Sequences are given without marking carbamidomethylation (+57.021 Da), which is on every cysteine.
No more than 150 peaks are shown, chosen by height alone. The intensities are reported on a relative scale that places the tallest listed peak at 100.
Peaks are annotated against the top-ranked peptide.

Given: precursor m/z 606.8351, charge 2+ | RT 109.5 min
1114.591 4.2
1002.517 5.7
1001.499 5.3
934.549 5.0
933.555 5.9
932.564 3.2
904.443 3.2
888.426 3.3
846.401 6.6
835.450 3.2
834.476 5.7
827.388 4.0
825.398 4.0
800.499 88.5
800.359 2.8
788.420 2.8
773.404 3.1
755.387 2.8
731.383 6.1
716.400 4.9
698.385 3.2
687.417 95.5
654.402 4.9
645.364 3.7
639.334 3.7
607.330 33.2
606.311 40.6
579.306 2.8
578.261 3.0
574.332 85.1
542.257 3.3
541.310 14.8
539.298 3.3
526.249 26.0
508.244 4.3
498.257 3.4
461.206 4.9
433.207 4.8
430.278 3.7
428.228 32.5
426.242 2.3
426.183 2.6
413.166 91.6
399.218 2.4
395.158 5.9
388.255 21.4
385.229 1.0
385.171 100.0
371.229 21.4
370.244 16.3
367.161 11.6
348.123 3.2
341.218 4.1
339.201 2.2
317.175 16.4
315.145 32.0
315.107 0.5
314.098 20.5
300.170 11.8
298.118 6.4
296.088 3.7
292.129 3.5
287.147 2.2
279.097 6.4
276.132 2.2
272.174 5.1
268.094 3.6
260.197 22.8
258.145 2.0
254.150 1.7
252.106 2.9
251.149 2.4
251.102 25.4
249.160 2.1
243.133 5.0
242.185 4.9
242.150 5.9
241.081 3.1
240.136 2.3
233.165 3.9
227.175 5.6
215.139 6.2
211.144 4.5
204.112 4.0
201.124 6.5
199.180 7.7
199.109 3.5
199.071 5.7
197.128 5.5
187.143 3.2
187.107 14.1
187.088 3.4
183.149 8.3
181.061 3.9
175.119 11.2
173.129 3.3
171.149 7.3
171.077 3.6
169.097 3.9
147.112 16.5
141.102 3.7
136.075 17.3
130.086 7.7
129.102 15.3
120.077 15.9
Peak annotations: 147.112 y1 +K, 260.197 y2 +L, 388.255 y3 +Q, 574.332 y4 +W, 687.417 y5 +L, 800.499 y6 +L, 199.071 b2 +[Gln->pyro-Glu]-QS, 314.098 b3 +D, 413.166 b4 +V, 526.249 b5 +L, 639.334 b6 +L, 129.102 y1-H2O, 130.086 y1-NH3, 242.185 y2-H2O, 370.244 y3-H2O, 371.229 y3-NH3, 181.061 b2-H2O, 296.088 b3-H2O, 395.158 b4-H2O, 508.244 b5-H2O, 171.077 a2, 385.171 a4, 498.257 a5, 199.180 int(LL-CO), 227.175 int(LL), 242.150 int(QL), 272.174 int(LW-CO), 300.170 int(LW), 315.145 int(WQ), 428.228 int(LWQ), 541.310 int(LLWQ)
Proposed peptide: [Gln->pyro-Glu]-QSDVLLWQLK (confident, 99%)
Molecular formula: C57H89N13O16; Theoretical neutral mass: 1211.6550 Da; Precursor mass error: +0.5 ppm; Share of listed intensity explained: 64%; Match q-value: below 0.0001

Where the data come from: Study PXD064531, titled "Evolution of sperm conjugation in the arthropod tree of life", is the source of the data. Recorded for this sample: organism: Cuerna striata; material: spermatostyles (pooled from several males); extract: SDS-PAGE gel slice, in-gel tryptic digest; fraction: gel slice 2. Proteolysis was carried out with trypsin. Measurements were performed with Orbitrap Fusion Lumos as the instrument.